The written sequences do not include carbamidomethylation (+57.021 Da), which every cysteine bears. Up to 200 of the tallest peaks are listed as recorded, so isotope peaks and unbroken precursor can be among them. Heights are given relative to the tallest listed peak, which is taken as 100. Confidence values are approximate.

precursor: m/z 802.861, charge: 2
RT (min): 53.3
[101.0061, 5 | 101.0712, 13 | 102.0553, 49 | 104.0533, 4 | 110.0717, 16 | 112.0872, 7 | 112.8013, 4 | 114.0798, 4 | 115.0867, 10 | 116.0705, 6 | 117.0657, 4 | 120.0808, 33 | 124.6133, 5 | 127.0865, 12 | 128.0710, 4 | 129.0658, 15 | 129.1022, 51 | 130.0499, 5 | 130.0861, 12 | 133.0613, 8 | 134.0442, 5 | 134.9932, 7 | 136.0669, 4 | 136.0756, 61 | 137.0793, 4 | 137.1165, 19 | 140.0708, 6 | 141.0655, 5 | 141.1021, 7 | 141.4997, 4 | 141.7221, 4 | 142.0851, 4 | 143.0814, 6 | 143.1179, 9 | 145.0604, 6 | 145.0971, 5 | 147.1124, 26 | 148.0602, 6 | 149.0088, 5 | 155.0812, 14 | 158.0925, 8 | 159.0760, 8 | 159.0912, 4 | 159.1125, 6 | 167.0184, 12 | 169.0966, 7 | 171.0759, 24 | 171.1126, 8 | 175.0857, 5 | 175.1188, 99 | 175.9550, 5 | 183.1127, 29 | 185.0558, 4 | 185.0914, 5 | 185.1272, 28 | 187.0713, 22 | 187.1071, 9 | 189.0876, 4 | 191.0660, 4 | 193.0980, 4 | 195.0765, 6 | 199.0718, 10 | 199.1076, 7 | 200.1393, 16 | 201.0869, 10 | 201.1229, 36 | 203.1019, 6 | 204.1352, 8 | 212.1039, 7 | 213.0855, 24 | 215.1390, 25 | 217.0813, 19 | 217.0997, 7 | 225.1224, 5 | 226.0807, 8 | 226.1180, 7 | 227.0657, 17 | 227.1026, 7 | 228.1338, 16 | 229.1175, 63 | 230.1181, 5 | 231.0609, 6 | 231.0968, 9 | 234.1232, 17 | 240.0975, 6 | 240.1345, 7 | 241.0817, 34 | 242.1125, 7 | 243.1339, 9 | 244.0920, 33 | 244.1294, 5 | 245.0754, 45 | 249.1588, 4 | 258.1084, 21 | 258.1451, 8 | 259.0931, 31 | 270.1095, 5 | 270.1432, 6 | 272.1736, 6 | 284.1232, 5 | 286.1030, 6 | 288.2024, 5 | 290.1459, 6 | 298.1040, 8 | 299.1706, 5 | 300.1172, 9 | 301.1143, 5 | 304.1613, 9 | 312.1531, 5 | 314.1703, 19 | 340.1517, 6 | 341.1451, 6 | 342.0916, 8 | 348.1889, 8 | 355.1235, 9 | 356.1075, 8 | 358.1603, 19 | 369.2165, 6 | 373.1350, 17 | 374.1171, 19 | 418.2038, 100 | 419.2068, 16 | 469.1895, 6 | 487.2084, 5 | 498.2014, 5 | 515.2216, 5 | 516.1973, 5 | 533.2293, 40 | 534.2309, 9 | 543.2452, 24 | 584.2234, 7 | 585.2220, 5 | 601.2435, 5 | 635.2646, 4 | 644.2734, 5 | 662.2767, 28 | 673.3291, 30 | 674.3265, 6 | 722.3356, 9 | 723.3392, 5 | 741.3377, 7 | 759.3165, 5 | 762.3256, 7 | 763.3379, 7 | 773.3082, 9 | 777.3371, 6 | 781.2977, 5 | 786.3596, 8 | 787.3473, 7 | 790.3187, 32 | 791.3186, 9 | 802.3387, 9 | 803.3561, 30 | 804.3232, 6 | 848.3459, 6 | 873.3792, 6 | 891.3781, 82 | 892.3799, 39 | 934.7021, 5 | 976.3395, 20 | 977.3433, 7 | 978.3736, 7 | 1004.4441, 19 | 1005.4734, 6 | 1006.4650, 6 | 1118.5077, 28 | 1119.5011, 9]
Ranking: {"LDEENLTQEN[+0.9840]QDR": "90%", "LDEENLTQENQ[+0.9840]DR": "5%"}
Localization is not certain.
Calculated monoisotopic mass: 1603.6962 Da
Bond coverage: 10 of 12
Observed mass: 1603.707 Da
Residues the ladder does not order: L1-D2, T7-Q8
Labelled peaks, taking the likeliest candidate: immonium Q 101.0712 | immonium E 102.0553 | immonium R-NH3 112.0872 | y1-NH3 158.0925 | y1 175.1188 | a2 201.1229 | b2 229.1175 | b2 M+1 230.1181 | y2 290.1459 | b3-H2O 340.1517 | int(EEN-H2O) 355.1235 | int(DEE-H2O) 356.1075 | b3 358.1603 | int(EEN) 373.1350 | int(DEE) 374.1171 | y3 418.2038 | y3 M+1 419.2068 | b4-H2O 469.1895 | b4 487.2084 | y4-H2O 515.2216 | y4-NH3 516.1973 | y4 533.2293 | y4 M+1 534.2309 | b5-NH3 584.2234 | b5 601.2435 | y5 662.2767 | y6-NH3 773.3082 | y7 891.3781 | y7 M+1 892.3799 | y9 1118.5077 | y9 M+1 1119.5011

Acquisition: Sample: Homo sapiens. Experimental condition: material: breast tumour tissue (FFPE) spiked with super-SILAC mix. Method used for fragmentation: HCD.